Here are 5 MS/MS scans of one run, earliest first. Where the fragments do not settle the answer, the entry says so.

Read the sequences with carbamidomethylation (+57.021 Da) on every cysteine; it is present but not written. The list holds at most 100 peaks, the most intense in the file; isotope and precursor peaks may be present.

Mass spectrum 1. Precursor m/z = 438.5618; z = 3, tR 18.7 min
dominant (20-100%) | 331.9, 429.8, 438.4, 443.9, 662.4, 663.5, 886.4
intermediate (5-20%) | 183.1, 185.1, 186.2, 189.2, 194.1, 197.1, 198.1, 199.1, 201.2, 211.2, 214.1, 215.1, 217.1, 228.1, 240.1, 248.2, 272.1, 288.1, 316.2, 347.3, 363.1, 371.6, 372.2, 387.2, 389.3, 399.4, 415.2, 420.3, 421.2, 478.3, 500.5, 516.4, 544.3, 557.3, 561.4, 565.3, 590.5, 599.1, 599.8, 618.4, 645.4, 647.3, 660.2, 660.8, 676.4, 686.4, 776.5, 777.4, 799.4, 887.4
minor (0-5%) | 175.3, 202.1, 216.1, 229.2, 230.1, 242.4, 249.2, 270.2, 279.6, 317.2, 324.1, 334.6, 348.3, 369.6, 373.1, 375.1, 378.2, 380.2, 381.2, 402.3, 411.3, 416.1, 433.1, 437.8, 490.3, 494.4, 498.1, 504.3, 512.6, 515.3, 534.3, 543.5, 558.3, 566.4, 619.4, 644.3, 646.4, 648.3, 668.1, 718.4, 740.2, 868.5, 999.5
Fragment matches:
363.1,y3
420.3,y4
557.3,y5
686.4,y6
799.4,y7
886.4,y8
443.9,y8++
999.5,y9
500.5,y9++
544.3,y10++
228.1,b2
515.3,b5
402.3,y4-H2O
868.5,y8-H2O
411.3,b4-NH3
558.3,y5 13C
887.4,y8 13C
Possible sequences:
1. VQSLSIEHGSEK (0.99)
Formula: C55H92N16O21
Observed mass: 1312.664 Da
Residues the ladder does not order: V1-Q2, S10-K12

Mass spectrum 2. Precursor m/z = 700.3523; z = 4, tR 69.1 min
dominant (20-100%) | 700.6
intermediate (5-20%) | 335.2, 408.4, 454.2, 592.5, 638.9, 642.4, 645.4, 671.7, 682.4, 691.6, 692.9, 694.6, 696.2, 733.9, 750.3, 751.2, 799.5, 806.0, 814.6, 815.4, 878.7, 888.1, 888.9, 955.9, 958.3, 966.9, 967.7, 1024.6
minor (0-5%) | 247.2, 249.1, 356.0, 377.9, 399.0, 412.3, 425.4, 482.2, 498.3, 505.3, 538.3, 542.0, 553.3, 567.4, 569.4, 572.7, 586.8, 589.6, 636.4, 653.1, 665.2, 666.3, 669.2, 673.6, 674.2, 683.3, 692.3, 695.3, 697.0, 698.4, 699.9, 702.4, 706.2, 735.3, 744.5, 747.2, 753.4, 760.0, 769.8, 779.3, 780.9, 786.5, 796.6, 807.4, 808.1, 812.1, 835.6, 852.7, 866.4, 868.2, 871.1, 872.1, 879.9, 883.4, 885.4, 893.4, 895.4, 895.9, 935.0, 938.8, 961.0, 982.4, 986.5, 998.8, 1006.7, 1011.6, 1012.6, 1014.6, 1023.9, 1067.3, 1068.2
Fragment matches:
335.2,y3
505.3,y5
885.4,y9
986.5,y10
750.3,y14++
814.6,y15++
888.1,y16++
592.5,y16+++
938.8,y17++
966.9,y18++
1067.3,y20++
425.4,b4
553.3,b5
666.3,b6
753.4,b7
866.4,b8
1024.6,b10
694.6,b13++
Possible sequences:
1. VPDLQLSLGTFESQCHTGSHVGLSTK (0.99)
Formula: C120H192N34O41S
Observed mass: 2797.380 Da
Residues the ladder does not order: V1-L4, Q14-H16, G18-V21, G22-L23, S24-K26

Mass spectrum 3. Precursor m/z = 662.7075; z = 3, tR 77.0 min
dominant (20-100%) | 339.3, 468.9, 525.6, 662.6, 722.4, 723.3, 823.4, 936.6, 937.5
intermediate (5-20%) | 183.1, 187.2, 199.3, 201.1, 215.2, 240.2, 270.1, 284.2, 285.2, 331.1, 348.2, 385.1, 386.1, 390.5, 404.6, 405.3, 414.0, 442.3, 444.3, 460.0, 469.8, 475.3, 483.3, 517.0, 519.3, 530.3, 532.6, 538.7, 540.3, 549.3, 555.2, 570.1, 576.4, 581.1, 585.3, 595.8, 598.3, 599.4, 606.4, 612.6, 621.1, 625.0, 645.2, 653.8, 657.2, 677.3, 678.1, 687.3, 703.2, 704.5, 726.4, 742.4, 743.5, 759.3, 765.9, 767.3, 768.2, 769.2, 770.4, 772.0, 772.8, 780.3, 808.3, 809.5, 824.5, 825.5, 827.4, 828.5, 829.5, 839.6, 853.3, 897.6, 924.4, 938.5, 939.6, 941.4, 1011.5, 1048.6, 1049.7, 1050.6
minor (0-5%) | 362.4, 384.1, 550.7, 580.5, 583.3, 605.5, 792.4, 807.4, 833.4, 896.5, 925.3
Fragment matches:
839.6,y7
936.6,y8
1049.7,y9
823.4,y15++
598.3,b6
825.5,b16++
807.4,b8-NH3
525.6,y9++ or b10++
Possible sequences:
1. KDPLSGLLLLPAMLEGYR (0.75)
2. RQPESPLQLLTPTYITK as its M+1 isotope (0.05)
Observed mass: 1985.101 Da

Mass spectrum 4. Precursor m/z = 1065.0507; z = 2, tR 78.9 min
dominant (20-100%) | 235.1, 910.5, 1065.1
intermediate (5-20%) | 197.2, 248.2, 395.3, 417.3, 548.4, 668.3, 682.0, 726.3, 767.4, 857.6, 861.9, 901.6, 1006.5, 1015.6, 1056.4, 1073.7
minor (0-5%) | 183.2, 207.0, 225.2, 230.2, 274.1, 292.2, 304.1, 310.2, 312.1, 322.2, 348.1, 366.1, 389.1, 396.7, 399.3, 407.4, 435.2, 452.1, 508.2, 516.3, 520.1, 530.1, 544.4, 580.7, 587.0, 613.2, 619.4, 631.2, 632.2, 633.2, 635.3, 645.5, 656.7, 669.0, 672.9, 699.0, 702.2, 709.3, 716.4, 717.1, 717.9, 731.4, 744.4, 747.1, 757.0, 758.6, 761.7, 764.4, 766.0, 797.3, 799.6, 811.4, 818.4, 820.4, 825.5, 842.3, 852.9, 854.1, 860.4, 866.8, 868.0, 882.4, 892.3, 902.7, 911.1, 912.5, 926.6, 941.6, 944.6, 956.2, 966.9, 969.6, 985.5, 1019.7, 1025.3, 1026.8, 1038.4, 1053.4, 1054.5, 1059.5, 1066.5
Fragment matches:
248.2,y2
395.3,y3
508.2,y4
668.3,y5
767.4,y6
882.4,y7
969.6,y8
861.9,y15++
910.5,y16++
1015.6,y18++
197.2,b2
310.2,b3
407.4,b4
544.4,b5
744.4,b7
857.6,b8
944.6,b9
1073.7,b10
682.0,b13++
811.4,b15++
230.2,y2-H2O
292.2,b3-H2O
726.3,b7-H2O
926.6,b9-H2O
516.3,a5
716.4,a7
Possible sequences:
1. VPLPHSILSESSDVCLFTK (0.99)
Formula: C95H153N23O30S
Observed mass: 2128.087 Da
Residues the ladder does not order: S6-I7, T18-K19

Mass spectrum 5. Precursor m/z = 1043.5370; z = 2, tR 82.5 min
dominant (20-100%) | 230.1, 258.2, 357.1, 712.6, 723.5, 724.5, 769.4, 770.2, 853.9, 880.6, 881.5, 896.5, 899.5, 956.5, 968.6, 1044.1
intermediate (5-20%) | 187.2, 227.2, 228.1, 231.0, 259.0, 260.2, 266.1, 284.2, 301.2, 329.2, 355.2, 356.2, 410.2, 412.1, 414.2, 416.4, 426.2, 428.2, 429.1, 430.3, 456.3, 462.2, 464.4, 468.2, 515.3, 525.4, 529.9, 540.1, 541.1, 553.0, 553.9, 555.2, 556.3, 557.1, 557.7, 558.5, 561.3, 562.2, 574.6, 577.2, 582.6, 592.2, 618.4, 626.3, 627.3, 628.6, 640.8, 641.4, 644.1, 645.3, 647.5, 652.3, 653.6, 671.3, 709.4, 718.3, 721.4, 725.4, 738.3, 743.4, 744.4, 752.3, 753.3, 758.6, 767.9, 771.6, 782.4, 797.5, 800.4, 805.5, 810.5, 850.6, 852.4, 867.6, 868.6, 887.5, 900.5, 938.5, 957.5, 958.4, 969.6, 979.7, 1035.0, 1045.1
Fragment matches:
416.4,y3
515.3,y4
743.4,y6
880.6,y7
979.7,y8
652.3,b6
723.5,b7
852.4,b8
956.5,b18++
525.4,a5
724.5,b7 13C
Possible sequences:
1. (pyro)-QALPCVAESPAVHVEVLQR (0.98)
Formula: C91H148N26O28S
Observed mass: 2085.059 Da
Residues the ladder does not order: Q1-V6, S9-A11, V14-E15, L17-Q18

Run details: The analysed material came from Mus musculus. Enzymatic digestion was performed using trypsin. Fragmentation: HCD; instrument: Orbitrap Eclipse. Fragments were measured at unit resolution, so match them within 0.5 m/z.